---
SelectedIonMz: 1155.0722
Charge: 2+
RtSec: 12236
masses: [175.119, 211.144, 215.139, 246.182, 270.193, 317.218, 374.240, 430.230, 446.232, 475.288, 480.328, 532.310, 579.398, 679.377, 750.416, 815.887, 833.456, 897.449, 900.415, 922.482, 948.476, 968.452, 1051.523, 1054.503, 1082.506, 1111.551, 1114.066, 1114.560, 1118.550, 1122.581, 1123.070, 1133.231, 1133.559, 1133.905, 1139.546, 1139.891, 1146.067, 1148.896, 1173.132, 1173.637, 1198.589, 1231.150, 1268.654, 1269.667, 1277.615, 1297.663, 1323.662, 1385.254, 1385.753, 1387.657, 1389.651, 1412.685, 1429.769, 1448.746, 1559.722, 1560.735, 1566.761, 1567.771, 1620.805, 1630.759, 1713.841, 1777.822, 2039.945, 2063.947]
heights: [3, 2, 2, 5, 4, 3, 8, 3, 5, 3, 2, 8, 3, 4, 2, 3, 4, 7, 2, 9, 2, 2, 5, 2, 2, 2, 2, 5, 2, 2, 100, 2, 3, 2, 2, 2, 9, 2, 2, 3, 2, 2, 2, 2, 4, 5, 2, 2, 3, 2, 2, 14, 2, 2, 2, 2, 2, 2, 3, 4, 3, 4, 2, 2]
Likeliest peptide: RLPIVC(+125.05)DEFVDM(+15.99)AFGTGAVK
Probability correct: 99%
Modifications: N-ethylmaleimide on C6 and oxidation on M12
Molecular formula: C103H161N25O31S2
Calculated monoisotopic mass: 2308.1232 Da
Measured neutral mass: 2308.130 Da
Stretches of unproven order: R1-L2, P3-I4, C6-D7, V19-K20
Identified fragments: 1123.070 is parent-64^2 | 1412.685 is b11 | 922.482 is b7 | 1146.067 is parent-18^2 | 532.310 is y6 | 374.240 is y4 | 897.449 is y9 | 246.182 is y2 | 1297.663 is b10 | 1051.523 is b8 | 833.456 is y9-64 | 1777.822 is b14 | 679.377 is y7 | 270.193 is b2 | 1630.759 is b13 | 815.887 is b13^2 | 317.218 is y3 | 579.398 is b5 | 1713.841 is b14-64 | 475.288 is y5 | 1567.771 is b13-64 M+1 | 750.416 is y8 | 1269.667 is a10 | 1198.589 is b9 | 480.328 is b4 | 1566.761 is b13-64 | 1323.662 is y13-64 | 1387.657 is y13 | 2063.947 is b18 | 968.452 is b16^2 | 1111.551 is y11 | 2039.945 is y18 | 1560.735 is b12 M+1 | 948.476 is y10-64 | 1559.722 is b12

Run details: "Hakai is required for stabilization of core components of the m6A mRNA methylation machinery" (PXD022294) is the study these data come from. Source organism: Drosophila melanogaster. Sample conditions: strain: S2R+; material: cells; genotype: control knockdown (lacZ dsRNA). The protein sample was treated with trypsin for digestion. Peptides were fragmented with HCD and the spectra were recorded on Q Exactive Plus.